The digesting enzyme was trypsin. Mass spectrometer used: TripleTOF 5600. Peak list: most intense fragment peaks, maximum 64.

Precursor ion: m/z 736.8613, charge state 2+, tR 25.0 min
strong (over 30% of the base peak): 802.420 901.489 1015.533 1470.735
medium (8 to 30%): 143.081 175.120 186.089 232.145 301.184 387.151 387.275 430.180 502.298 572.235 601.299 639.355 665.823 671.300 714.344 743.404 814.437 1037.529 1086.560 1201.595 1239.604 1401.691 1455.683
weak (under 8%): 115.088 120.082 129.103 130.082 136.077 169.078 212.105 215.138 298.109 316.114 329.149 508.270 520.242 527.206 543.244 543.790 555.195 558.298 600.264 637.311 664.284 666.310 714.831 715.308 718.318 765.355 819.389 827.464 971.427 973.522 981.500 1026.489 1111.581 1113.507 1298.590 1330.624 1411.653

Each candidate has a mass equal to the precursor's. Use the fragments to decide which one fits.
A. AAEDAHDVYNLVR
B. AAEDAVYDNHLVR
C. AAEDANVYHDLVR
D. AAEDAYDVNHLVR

C

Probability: 99%
Matched peaks: 115.088 is a2, 136.077 is imm Y, 143.081 is b2, 175.120 is y1, 186.089 is int(AN), 316.114 is int(AED), 387.151 is b4, 387.275 is y3, 502.298 is y4, 508.270 is y8++, 543.790 is y9++, 555.195 is b6-NH3, 572.235 is b6, 600.264 is b11++, 601.299 is y10++, 639.355 is y5, 665.823 is y11++, 671.300 is b7, 802.420 is y6, 901.489 is y7, 971.427 is b9, 1015.533 is y8, 1086.560 is y9, 1201.595 is y10, 1298.590 is b12, 1330.624 is y11, 1401.691 is y12